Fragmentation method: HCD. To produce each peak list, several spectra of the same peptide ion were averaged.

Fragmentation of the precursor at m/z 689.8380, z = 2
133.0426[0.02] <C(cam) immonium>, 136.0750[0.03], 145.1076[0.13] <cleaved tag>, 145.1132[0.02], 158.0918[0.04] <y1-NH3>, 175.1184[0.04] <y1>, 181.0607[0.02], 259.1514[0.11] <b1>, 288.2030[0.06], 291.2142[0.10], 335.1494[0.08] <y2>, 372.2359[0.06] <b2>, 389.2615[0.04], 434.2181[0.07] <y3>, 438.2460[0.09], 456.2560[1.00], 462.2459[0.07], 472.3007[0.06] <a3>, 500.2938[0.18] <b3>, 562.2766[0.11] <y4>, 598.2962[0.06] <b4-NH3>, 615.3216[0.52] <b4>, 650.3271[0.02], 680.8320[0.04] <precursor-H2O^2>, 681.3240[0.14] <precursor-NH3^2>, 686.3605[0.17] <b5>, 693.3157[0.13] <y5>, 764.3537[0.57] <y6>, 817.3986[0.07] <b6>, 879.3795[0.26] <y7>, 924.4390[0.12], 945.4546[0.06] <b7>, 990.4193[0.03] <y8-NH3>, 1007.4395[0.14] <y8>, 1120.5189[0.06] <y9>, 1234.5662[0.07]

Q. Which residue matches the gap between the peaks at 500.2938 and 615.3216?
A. The separation is 115.0278, consistent with aspartate (D) at residue mass 115.0269.

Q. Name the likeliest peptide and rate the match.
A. (itraq4)-NLQDAMQVC(cam)R (almost certain)